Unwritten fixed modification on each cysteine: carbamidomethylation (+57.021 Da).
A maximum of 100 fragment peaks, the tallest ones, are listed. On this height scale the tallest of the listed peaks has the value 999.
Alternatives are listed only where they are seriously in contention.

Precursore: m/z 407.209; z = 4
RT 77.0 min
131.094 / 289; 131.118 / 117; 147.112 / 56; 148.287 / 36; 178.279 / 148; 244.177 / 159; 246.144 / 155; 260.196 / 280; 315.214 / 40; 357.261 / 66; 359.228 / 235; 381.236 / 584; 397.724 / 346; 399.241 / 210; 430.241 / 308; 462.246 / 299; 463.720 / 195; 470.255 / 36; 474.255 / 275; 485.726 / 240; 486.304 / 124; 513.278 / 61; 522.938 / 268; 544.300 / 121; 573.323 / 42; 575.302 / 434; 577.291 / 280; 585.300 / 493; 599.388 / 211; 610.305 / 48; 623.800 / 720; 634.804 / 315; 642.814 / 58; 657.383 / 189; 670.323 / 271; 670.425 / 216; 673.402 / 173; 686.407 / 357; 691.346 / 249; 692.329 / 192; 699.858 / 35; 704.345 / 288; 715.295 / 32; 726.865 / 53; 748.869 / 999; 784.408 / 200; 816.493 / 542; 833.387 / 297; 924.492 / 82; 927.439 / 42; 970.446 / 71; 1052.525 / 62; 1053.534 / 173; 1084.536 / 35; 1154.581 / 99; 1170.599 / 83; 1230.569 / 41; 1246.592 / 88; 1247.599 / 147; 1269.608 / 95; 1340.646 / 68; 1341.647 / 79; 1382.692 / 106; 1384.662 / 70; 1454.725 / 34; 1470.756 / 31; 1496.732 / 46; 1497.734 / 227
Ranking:
1. IDLDTEEHIYHLK (99%)
Modifications: none; Calculated mass: 1624.8097 Da; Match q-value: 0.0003; Precursor neutral mass: 1624.807 Da
Peak identities:
* 131.09 = z1
* 131.12 = c1
* 147.11 = y1
* 244.18 = z2
* 246.14 = c2
* 260.20 = y2
* 359.23 = c3
* 381.24 = z3
* 397.72 = z6++
* 462.25 = z7++
* 474.26 = c4
* 485.73 = c8++
* 544.30 = z4
* 575.30 = c5
* 577.29 = z9++
* 623.80 = c10++
* 634.80 = z10++
* 657.38 = z5
* 673.40 = y5
* 691.35 = z11++
* 692.33 = c11++
* 704.35 = c6
* 748.87 = c12++
* 833.39 = c7
* 924.49 = z7+H
* 970.45 = c8
* 1052.53 = z8
* 1053.53 = z8+H
* 1154.58 = z9+H
* 1246.59 = c10
* 1269.61 = z10+H
* 1382.69 = z11+H
* 1496.73 = c12

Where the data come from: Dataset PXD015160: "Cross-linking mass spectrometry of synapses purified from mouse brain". The sample was prepared from Mus musculus. Recorded for this sample: material: hippocampal synaptosomes; treatment: DSSO cross-linking. Protease: trypsin. The peptide ions were fragmented by ETD; the mass spectrometer was LTQ Orbitrap.